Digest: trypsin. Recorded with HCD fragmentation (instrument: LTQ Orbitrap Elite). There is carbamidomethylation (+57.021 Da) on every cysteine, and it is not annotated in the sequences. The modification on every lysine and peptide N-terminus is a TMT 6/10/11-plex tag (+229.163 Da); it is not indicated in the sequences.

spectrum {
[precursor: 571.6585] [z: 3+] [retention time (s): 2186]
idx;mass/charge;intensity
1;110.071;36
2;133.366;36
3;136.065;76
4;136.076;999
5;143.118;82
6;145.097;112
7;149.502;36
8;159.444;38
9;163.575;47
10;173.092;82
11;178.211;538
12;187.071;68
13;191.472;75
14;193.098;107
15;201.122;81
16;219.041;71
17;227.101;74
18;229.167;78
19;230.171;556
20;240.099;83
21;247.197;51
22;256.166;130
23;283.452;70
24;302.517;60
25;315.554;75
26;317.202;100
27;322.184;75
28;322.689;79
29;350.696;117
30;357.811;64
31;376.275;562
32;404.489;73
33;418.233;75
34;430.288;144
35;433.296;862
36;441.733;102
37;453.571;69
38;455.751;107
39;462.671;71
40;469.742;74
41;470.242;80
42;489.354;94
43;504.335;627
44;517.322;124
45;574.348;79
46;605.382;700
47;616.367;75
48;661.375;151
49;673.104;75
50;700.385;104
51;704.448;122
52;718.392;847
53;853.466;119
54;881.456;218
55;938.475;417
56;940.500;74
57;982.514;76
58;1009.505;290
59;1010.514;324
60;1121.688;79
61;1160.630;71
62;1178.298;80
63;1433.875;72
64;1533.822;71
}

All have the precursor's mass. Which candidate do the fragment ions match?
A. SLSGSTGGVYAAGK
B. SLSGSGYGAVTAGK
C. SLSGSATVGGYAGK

B, sequence SLSGSGYGAVTAGK. Matched b and y ion counts: 8 for A, 14 for B and 8 for C.

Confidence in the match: 99%
Peak annotations: 136.076 (Imm-Y), 145.097 (int. TA-CO), 173.092 (int. TA), 201.122 (int. LS), 230.171 (intact tag), 317.202 (b1), 376.275 (y1), 430.288 (b2), 433.296 (y2), 504.335 (y3), 517.322 (b3), 574.348 (b4), 605.382 (y4), 661.375 (b5), 700.385 (b6-H2O), 704.448 (y5), 718.392 (b6), 853.466 (a7), 881.456 (b7), 938.475 (b8), 1009.505 (b9), 1010.514 (b9 isotope)